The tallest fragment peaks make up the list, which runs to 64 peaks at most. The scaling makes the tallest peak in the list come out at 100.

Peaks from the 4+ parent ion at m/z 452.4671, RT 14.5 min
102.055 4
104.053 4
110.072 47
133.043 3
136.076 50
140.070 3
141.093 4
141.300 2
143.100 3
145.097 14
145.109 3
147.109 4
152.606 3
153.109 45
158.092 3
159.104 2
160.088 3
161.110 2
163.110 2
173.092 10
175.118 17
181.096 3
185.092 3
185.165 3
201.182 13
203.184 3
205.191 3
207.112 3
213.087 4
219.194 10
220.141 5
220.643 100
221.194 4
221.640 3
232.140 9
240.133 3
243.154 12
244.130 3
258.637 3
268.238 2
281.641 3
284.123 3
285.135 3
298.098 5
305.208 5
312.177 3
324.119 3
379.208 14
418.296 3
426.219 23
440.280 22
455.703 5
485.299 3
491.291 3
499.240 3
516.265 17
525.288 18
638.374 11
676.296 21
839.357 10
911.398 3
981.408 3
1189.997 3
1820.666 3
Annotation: 175.118 [y1 +R]; 232.140 [y2 +G]; 379.208 [y3 +F]; 516.265 [y4 +H]; 258.637 [y4^2]; 676.296 [y5 +C(+57.02)]; 839.357 [y6 +Y]; 455.703 [y7^2 +A]; 158.092 [y1-NH3]; 499.240 [y4-NH3]; 440.280 [a1]; 244.130 [internal-TAA]; 102.055 [imm(E)]; 110.072 [imm(H)]; 133.043 [imm(C(cam))]; 136.076 [imm(Y)]
Top hit: (+304.21)-YQETAAYC(+57.02)HFGR
Reliability: 0.99
Runners-up: none found
Theoretical neutral mass: 1805.8462 Da; Precursor error: -3.8 ppm; Intensity explained: 38%; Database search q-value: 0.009; Measured neutral mass: 1805.839 Da; Stretches of unproven order: Y1-A5

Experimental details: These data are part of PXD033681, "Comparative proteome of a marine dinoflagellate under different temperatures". Organism: Prorocentrum donghaiense. Conditions of this sample: material: cells; medium: K medium in filtered seawater (30 psu); itraq mix: 19, 22, 25 and 28 °C, two biological replicates each. Cleaved with trypsin. Data were collected with HCD fragmentation on Q Exactive.